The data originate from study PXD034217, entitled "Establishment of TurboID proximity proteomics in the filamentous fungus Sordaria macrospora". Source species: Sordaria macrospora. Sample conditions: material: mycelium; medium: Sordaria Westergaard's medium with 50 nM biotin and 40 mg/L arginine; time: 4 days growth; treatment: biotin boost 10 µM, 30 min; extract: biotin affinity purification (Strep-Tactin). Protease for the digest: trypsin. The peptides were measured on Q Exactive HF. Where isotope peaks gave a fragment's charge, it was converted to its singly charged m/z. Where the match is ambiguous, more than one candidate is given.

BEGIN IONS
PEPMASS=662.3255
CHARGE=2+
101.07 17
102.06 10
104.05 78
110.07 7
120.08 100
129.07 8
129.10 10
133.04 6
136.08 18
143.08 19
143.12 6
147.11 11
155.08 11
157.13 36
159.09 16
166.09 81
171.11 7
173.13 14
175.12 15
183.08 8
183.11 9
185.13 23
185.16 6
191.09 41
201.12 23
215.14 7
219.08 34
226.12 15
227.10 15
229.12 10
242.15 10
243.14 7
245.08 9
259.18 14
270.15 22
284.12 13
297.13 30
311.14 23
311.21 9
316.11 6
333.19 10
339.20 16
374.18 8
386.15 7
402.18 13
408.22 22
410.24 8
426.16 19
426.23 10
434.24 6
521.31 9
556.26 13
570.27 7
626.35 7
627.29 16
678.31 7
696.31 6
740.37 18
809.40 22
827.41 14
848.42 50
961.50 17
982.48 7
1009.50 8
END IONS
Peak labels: 101.07 is internal AG-CO, 104.05 is imm(M), 120.08 is imm(F), 129.07 is internal AG, 133.04 is imm(C(cam)), 143.12 is internal IG-CO, 157.13 is a2, 166.09 is y1, 171.11 is internal IG, 173.13 is internal LS-CO, 183.11 is internal LS-H2O, 185.13 is b2, 191.09 is internal SM-CO, 201.12 is internal LS, 219.08 is internal SM, 226.12 is internal PAG, 242.15 is b3, 297.13 is y2, 339.20 is internal PAGL, 374.18 is a4, 386.15 is internal GC[Carbamidomethyl]PA, 402.18 is b4, 426.23 is internal PAGLS, 570.27 is b6, 627.29 is b7, 740.37 is b8, 809.40 is b9-H2O, 827.41 is b9
Candidates, best first:
1) AIGC[Carbamidomethyl]PAGLSISMF: near certain, 99%
Chemical formula: C58H94N14O17S2
Monoisotopic mass: 1322.6363 Da
Error: +0.1 ppm
Share of listed intensity explained: 59%
Bonds covered: 9 of 12
Organism: Sordaria macrospora
Observed mass: 1322.636 Da
Termini: one end was not made by the enzyme